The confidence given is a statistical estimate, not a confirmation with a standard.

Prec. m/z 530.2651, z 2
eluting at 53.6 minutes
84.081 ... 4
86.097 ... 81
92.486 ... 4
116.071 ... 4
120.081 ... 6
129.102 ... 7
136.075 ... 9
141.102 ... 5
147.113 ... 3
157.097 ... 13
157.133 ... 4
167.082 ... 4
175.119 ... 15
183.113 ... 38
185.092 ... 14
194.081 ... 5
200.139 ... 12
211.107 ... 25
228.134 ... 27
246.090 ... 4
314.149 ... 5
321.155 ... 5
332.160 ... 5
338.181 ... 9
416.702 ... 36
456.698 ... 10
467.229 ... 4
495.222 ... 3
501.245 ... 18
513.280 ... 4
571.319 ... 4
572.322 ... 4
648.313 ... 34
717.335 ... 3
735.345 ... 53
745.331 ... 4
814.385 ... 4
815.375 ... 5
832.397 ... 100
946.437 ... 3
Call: LNPSFYYR
Conf.: 0.99
Calculated monoisotopic mass: 1058.5185 Da
Precursor error: -2.7 ppm
Matched intensity: 82%
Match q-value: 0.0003
Taxon: Segatella baroniae
Fragment matches:
175.119  y1
338.181  y2
501.245  y3
648.313  y4
735.345  y5
832.397  y6
416.702  y6++
946.437  y7
228.134  b2
321.155  y2-NH3
717.335  y5-H2O
814.385  y6-H2O
815.375  y6-NH3
211.107  b2-NH3
200.139  a2
157.097  internal PS-CO
167.082  internal PS-H2O
185.092  internal PS
314.149  internal PSF-H2O
332.160  internal PSF
495.222  internal PSFY
86.097  immonium L/I
120.081  immonium F
136.075  immonium Y

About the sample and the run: The sample under study is from Segatella baroniae B14. Sample details: strain: B14; material: cells; medium: M2-B. Protease used: trypsin. Data were collected with HCD fragmentation on Q Exactive HF.